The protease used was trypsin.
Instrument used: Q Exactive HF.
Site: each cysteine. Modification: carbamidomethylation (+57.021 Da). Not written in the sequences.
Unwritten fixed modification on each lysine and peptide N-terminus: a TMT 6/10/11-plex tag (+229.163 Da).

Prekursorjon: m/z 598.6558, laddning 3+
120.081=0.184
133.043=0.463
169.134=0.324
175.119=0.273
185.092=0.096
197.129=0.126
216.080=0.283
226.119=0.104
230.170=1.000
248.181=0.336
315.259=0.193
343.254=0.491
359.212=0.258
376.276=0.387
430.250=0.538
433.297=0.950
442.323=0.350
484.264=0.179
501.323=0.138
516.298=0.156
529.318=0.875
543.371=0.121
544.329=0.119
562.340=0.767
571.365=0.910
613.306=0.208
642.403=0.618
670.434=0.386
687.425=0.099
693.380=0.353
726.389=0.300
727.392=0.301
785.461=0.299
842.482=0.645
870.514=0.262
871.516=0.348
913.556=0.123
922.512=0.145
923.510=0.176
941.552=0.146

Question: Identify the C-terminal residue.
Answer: Lysine (K)

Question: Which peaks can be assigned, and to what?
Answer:
m/z 133.043: imm. C(cam)
m/z 230.170: intact tag
m/z 315.259: a1
m/z 343.254: b1
m/z 376.276: y1
m/z 433.297: y2
m/z 442.323: b2
m/z 543.371: a3
m/z 544.329: y3-H2O
m/z 562.340: y3
m/z 571.365: b3
m/z 670.434: b4
m/z 693.380: y4
m/z 785.461: b5
m/z 842.482: b6
m/z 913.556: a7
m/z 941.552: b7

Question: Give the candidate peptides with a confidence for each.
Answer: IVEVN(+0.98)GVCMEGK
Estimated probability: 0.99

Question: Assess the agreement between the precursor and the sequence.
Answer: -0.7 ppm, based on a calculated m/z of 598.6562.

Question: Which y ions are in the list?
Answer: y1, y2, y3 and y4.

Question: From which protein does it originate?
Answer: Na(+)/H(+) exchange regulatory cofactor NHE-RF1 (Nherf1, P70441), residues 194 to 205.

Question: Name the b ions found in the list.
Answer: b1, b2, b3, b4, b5, b6 and b7.